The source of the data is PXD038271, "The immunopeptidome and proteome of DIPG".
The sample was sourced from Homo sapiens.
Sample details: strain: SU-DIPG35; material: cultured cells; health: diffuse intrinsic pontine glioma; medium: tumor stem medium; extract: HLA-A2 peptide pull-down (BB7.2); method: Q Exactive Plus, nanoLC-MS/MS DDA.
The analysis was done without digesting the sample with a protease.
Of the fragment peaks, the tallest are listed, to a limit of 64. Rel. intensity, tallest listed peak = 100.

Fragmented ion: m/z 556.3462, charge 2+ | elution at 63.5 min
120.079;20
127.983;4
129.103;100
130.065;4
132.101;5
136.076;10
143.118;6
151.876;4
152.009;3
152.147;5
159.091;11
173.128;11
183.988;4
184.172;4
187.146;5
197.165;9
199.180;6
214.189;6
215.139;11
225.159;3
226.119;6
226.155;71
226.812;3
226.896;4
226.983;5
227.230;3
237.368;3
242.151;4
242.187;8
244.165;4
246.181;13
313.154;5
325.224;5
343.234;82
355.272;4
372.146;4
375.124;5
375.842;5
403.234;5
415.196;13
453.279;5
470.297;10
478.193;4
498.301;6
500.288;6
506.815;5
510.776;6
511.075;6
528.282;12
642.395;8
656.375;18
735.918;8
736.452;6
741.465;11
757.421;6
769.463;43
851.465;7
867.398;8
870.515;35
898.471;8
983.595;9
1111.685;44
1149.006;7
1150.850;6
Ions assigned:
- y(2), 246.181
- y(3), 343.234
- y(5), 642.395
- y(6), 757.421
- y(7), 870.515
- y(8), 983.595
- b(2), 242.187
- b(3), 355.272
- b(4), 470.297
- b(5), 656.375
- b(6), 769.463
- y(3)-H2O, 325.224
- b(2)-NH3, 225.159
- b(4)-NH3, 453.279
- a(2), 214.189
- a(6), 741.465
- prec, 1111.685
- int. IDW, 415.196
- int. IIDW, 528.282
- immonium W, 159.091
Assignment: KIIDWIPKV (99%)
Calculated monoisotopic mass: 1110.6801 Da; Error: -2.0 ppm; Explained intensity: 45%; Organism: Homo sapiens; Measured neutral mass: 1110.678 Da